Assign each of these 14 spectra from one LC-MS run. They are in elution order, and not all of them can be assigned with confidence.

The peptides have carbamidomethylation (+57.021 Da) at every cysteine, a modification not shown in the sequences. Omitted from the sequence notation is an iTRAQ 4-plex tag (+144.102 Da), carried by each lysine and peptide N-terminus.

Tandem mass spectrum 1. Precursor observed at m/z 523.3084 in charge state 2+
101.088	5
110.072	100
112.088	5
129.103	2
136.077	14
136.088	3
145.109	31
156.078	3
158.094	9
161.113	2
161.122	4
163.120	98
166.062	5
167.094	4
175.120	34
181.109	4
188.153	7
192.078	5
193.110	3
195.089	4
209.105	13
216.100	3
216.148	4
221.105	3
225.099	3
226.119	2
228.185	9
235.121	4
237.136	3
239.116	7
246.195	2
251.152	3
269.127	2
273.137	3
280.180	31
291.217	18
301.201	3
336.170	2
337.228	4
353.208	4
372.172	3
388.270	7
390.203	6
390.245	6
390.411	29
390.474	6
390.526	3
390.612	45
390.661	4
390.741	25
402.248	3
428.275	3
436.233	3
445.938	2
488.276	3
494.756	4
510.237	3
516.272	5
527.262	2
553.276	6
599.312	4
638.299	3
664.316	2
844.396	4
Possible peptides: no peptide assigned
Precursor neutral mass: 1044.602 Da

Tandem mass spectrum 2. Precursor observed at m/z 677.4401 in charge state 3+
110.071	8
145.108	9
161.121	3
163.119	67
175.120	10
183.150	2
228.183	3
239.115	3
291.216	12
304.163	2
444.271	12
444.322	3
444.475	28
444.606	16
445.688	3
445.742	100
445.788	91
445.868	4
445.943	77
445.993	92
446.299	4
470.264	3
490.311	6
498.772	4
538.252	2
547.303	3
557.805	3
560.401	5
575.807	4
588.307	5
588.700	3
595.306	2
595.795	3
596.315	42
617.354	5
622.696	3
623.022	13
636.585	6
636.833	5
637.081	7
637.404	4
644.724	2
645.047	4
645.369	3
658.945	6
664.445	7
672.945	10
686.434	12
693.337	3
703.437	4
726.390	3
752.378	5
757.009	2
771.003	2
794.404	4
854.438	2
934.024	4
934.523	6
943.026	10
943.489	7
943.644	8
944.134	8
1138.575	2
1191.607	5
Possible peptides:
- AGGTKPKKPVGAAK | more likely than not
Precursor neutral mass: 2029.298 Da
Assigned peaks:
110.071	8	?
145.108	9	tag ion
161.121	3	?
163.119	67	?
175.120	10	?
183.150	2	?
228.183	3	?
239.115	3	?
291.216	12	y1
304.163	2	?
444.271	12	?
444.322	3	?
444.475	28	?
444.606	16	?
445.688	3	?
445.742	100	?
445.788	91	?
445.868	4	?
445.943	77	?
445.993	92	?
446.299	4	?
470.264	3	?
490.311	6	y4
498.772	4	?
538.252	2	?
547.303	3	?
557.805	3	?
560.401	5	?
575.807	4	?
588.307	5	?
588.700	3	?
595.306	2	?
595.795	3	?
596.315	42	?
617.354	5	?
622.696	3	?
623.022	13	?
636.585	6	?
636.833	5	?
637.081	7	?
637.404	4	?
644.724	2	?
645.047	4	?
645.369	3	?
658.945	6	?
664.445	7	y9^2
672.945	10	b8^2
686.434	12	y6
693.337	3	?
703.437	4	b5
726.390	3	?
752.378	5	?
757.009	2	?
771.003	2	b10^2
794.404	4	?
854.438	2	?
934.024	4	?
934.523	6	?
943.026	10	?
943.489	7	?
943.644	8	?
944.134	8	?
1138.575	2	?
1191.607	5	?

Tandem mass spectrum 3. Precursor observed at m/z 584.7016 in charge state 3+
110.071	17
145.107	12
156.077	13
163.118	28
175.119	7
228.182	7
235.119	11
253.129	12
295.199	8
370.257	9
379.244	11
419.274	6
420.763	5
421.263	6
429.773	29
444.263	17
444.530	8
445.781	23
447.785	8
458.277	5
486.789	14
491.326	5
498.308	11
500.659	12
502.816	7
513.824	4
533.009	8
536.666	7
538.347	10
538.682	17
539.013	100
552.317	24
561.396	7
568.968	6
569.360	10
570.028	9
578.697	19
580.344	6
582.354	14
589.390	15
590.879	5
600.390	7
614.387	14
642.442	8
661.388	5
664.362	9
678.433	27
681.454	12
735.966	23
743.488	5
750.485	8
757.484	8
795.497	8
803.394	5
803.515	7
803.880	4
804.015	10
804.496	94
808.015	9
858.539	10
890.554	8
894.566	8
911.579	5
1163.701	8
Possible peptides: unassigned
Precursor neutral mass: 1751.083 Da

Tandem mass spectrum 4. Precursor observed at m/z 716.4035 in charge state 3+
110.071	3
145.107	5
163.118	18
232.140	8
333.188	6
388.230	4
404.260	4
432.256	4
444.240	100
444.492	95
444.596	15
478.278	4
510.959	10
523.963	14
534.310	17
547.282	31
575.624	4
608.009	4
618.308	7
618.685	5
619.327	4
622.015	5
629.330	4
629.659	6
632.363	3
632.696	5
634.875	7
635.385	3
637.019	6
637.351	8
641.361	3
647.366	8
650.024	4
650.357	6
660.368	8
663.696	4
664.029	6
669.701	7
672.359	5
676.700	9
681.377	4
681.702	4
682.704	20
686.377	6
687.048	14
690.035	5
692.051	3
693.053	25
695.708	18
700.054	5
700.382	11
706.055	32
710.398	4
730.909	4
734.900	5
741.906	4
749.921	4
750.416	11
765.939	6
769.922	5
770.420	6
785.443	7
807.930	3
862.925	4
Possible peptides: no reliable match
Precursor neutral mass: 2146.189 Da

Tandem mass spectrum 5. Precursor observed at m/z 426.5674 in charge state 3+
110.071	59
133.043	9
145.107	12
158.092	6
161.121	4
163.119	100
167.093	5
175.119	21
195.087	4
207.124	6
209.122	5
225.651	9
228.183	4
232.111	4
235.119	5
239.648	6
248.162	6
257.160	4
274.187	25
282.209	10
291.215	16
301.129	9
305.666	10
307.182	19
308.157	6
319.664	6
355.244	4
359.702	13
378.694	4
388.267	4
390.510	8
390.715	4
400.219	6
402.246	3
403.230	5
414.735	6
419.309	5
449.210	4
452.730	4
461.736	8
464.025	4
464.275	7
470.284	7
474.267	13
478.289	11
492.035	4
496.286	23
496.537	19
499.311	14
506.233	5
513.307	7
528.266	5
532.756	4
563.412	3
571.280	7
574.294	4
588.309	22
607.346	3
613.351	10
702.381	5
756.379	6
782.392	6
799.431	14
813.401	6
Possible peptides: unknown
Precursor neutral mass: 1276.680 Da

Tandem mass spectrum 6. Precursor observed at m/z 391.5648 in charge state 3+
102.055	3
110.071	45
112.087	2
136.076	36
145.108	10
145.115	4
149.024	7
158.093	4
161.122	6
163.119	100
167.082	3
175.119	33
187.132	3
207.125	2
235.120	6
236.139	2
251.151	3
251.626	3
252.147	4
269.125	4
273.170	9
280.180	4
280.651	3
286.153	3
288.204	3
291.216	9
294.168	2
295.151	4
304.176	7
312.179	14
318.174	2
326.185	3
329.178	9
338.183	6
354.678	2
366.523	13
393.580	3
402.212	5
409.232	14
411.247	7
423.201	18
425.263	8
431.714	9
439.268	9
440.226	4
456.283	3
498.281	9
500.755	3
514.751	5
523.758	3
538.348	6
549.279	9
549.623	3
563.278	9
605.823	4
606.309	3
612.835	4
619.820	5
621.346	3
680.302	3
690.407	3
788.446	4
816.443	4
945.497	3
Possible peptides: unidentified
Precursor neutral mass: 1171.673 Da

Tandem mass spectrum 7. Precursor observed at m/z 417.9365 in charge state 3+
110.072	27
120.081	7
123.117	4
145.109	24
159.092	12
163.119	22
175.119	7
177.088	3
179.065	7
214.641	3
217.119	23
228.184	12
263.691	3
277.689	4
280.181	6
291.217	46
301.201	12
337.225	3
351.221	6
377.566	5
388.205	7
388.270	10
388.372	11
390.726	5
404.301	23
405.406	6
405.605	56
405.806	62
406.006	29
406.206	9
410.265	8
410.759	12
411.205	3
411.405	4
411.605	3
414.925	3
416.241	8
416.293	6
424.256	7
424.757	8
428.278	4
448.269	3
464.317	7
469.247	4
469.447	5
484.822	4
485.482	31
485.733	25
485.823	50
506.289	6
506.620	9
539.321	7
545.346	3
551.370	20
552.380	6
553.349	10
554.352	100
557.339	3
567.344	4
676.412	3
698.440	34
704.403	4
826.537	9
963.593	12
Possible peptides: no peptide assigned
Precursor neutral mass: 1250.788 Da

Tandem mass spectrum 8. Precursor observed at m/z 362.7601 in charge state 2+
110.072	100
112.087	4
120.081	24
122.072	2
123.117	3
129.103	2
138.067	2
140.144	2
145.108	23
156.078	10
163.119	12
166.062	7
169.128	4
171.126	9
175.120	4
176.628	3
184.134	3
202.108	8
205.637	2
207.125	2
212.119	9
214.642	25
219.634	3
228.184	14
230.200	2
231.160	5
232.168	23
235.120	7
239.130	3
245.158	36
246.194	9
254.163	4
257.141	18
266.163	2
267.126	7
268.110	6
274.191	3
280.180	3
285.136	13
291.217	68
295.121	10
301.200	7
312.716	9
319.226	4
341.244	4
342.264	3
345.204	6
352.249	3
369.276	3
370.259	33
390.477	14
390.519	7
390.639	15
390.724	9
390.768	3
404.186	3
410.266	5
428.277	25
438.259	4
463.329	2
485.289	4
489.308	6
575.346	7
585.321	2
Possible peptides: no peptide assigned
Precursor neutral mass: 723.506 Da

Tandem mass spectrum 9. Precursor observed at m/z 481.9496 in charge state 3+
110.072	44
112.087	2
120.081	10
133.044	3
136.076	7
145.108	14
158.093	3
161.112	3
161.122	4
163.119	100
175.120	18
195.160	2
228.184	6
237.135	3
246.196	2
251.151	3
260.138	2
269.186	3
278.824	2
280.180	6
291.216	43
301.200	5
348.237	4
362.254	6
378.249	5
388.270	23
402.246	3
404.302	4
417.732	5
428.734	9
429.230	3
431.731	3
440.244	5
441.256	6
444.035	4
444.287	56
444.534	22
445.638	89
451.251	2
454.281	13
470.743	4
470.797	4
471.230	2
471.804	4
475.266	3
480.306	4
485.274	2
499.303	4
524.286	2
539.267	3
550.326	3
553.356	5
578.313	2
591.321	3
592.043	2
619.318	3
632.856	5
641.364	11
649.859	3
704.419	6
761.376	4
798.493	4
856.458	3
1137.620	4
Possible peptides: unidentified
Precursor neutral mass: 1442.827 Da

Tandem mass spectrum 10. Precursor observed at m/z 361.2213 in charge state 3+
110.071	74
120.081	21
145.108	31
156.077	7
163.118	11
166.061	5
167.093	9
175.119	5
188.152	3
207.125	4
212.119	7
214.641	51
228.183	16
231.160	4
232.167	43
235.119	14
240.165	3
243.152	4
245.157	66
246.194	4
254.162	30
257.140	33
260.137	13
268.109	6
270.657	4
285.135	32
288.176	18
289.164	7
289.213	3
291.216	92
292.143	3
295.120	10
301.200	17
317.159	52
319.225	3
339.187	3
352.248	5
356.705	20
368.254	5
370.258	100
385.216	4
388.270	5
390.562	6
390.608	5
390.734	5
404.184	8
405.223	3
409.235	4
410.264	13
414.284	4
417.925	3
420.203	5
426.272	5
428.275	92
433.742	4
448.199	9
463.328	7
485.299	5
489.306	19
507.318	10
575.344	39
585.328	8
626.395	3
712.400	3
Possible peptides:
- IIGFTDK | about even
Precursor neutral mass: 1080.642 Da
Assigned peaks:
110.071	74	?
120.081	21	immonium F
145.108	31	tag ion
156.077	7	?
163.118	11	?
166.061	5	?
167.093	9	?
175.119	5	?
188.152	3	?
207.125	4	?
212.119	7	?
214.641	51	?
228.183	16	?
231.160	4	?
232.167	43	?
235.119	14	?
240.165	3	?
243.152	4	?
245.157	66	?
246.194	4	?
254.162	30	?
257.140	33	?
260.137	13	?
268.109	6	?
270.657	4	?
285.135	32	?
288.176	18	?
289.164	7	?
289.213	3	?
291.216	92	y1
292.143	3	?
295.120	10	?
301.200	17	?
317.159	52	?
319.225	3	?
339.187	3	?
352.248	5	?
356.705	20	?
368.254	5	?
370.258	100	?
385.216	4	?
388.270	5	?
390.562	6	?
390.608	5	?
390.734	5	?
404.184	8	?
405.223	3	?
409.235	4	?
410.264	13	?
414.284	4	?
417.925	3	?
420.203	5	?
426.272	5	?
428.275	92	?
433.742	4	?
448.199	9	?
463.328	7	?
485.299	5	?
489.306	19	?
507.318	10	?
575.344	39	?
585.328	8	?
626.395	3	?
712.400	3	?

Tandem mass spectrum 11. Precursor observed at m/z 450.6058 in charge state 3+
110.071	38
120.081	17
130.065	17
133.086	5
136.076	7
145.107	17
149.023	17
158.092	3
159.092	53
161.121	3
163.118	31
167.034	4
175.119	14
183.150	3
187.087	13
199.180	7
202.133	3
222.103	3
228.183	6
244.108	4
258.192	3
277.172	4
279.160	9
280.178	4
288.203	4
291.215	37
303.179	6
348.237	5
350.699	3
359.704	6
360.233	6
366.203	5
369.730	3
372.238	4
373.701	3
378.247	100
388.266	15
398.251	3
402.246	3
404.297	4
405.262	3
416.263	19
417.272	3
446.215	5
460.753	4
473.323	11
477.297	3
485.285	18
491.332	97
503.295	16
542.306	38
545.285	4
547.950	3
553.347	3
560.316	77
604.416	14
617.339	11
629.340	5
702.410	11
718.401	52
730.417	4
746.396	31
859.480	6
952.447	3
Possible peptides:
- GTLSGWILSK | almost certain
Modifications: only the fixed ones
Calculated mass: 1348.7958 Da
Precursor neutral mass: 1348.796 Da
Assigned peaks:
110.071	38	?
120.081	17	?
130.065	17	?
133.086	5	?
136.076	7	?
145.107	17	tag ion
149.023	17	?
158.092	3	?
159.092	53	immonium W
161.121	3	?
163.118	31	?
167.034	4	?
175.119	14	?
183.150	3	?
187.087	13	?
199.180	7	?
202.133	3	b1
222.103	3	?
228.183	6	?
244.108	4	int(GW)
258.192	3	?
277.172	4	?
279.160	9	?
280.178	4	?
288.203	4	?
291.215	37	y1
303.179	6	b2
348.237	5	?
350.699	3	?
359.704	6	?
360.233	6	y2-18
366.203	5	?
369.730	3	?
372.238	4	?
373.701	3	?
378.247	100	y2
388.266	15	a3
398.251	3	b3-18
402.246	3	?
404.297	4	?
405.262	3	?
416.263	19	b3
417.272	3	b3 isotope
446.215	5	?
460.753	4	?
473.323	11	y3-18
477.297	3	?
485.285	18	b4-18
491.332	97	y3
503.295	16	b4
542.306	38	b5-18
545.285	4	?
547.950	3	?
553.347	3	?
560.316	77	b5
604.416	14	y4
617.339	11	?
629.340	5	?
702.410	11	?
718.401	52	a6
730.417	4	?
746.396	31	b6
859.480	6	b7
952.447	3	?

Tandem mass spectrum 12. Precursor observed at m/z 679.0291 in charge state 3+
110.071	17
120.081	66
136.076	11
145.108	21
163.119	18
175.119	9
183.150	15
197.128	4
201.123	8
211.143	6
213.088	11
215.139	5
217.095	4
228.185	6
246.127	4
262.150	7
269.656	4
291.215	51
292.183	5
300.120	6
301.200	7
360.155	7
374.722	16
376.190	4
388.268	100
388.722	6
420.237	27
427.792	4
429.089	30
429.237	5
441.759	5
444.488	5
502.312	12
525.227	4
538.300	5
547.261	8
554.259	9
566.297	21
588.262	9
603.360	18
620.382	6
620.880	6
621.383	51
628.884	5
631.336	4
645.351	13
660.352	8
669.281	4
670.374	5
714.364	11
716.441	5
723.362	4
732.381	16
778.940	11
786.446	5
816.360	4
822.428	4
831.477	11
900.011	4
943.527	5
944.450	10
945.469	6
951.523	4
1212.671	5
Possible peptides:
- FQPQSPDFLDITNPK | almost certain
Modifications: only the fixed ones
Calculated mass: 2034.0666 Da
Precursor neutral mass: 2034.065 Da
Assigned peaks:
110.071	17	?
120.081	66	immonium F
136.076	11	?
145.108	21	tag ion
163.119	18	?
175.119	9	?
183.150	15	?
197.128	4	int(IT-18)
201.123	8	?
211.143	6	?
213.088	11	int(PD)
215.139	5	int(IT)
217.095	4	?
228.185	6	?
246.127	4	?
262.150	7	?
269.656	4	?
291.215	51	y1
292.183	5	b1
300.120	6	int(SPD)
301.200	7	?
360.155	7	int(PDF)
374.722	16	?
376.190	4	int(DFL)
388.268	100	y2
388.722	6	?
420.237	27	b2
427.792	4	?
429.089	30	?
429.237	5	?
441.759	5	?
444.488	5	?
502.312	12	y3
525.227	4	int(PQSPD)
538.300	5	?
547.261	8	?
554.259	9	?
566.297	21	?
588.262	9	int(PDFLD)
603.360	18	y4
620.382	6	?
620.880	6	?
621.383	51	?
628.884	5	?
631.336	4	?
645.351	13	b4
660.352	8	?
669.281	4	?
670.374	5	?
714.364	11	b5-18
716.441	5	y5
723.362	4	?
732.381	16	b5
778.940	11	?
786.446	5	?
816.360	4	?
822.428	4	?
831.477	11	y6
900.011	4	?
943.527	5	?
944.450	10	b7
945.469	6	b7 isotope
951.523	4	?
1212.671	5	?

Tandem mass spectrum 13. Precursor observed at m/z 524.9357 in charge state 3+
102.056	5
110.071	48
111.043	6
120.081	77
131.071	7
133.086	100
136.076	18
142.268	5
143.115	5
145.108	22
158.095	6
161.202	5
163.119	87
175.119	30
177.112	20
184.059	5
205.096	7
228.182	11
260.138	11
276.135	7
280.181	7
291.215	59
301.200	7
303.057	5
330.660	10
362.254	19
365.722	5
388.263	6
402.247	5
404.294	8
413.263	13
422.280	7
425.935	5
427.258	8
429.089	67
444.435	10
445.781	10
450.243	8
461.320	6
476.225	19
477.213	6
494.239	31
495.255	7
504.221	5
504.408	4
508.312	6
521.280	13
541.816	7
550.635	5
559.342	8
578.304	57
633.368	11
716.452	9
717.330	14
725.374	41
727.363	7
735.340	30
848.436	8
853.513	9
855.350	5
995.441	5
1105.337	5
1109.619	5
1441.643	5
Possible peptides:
- DFSPSGIFGAFQR | almost certain
Modifications: only the fixed ones
Calculated mass: 1571.7854 Da
Precursor neutral mass: 1571.785 Da
Assigned peaks:
102.056	5	?
110.071	48	?
111.043	6	?
120.081	77	immonium F
131.071	7	?
133.086	100	?
136.076	18	?
142.268	5	?
143.115	5	?
145.108	22	tag ion
158.095	6	y1-17
161.202	5	?
163.119	87	?
175.119	30	y1
177.112	20	?
184.059	5	?
205.096	7	?
228.182	11	?
260.138	11	b1
276.135	7	int(FGA)
280.181	7	?
291.215	59	?
301.200	7	?
303.057	5	?
330.660	10	?
362.254	19	?
365.722	5	?
388.263	6	?
402.247	5	?
404.294	8	?
413.263	13	?
422.280	7	?
425.935	5	?
427.258	8	?
429.089	67	?
444.435	10	?
445.781	10	?
450.243	8	y3
461.320	6	?
476.225	19	b3-18
477.213	6	?
494.239	31	b3
495.255	7	?
504.221	5	?
504.408	4	?
508.312	6	?
521.280	13	y4
541.816	7	?
550.635	5	?
559.342	8	?
578.304	57	y5
633.368	11	?
716.452	9	?
717.330	14	b6-18
725.374	41	y6
727.363	7	?
735.340	30	b6
848.436	8	b7
853.513	9	?
855.350	5	?
995.441	5	?
1105.337	5	?
1109.619	5	?
1441.643	5	?

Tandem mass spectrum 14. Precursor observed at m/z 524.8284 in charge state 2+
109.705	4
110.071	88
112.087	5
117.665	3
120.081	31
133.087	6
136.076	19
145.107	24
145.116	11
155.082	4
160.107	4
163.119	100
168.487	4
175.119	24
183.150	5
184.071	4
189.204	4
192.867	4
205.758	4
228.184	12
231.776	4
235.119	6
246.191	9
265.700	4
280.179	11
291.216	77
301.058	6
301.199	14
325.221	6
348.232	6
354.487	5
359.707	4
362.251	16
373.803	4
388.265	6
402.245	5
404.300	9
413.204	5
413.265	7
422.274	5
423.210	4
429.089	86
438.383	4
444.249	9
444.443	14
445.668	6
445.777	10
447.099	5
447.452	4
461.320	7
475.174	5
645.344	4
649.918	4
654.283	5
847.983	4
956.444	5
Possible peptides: unidentified
Precursor neutral mass: 1047.642 Da

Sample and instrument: The sample was obtained from Homo sapiens. Quantitative proteomics comparing a metastatic clone of the colorectal cancer cell line HCT116 with its non-metastatic parent clone. Samples were iTRAQ 4-plex labelled (metastatic: 116/117. The sample: strain: HCT116; material: cells; health: colorectal cancer; itraq mix: metastatic clone (116, 117) vs non-metastatic parent clone (114, 115). Digestion was done with trypsin. MS used: LTQ Orbitrap Velos.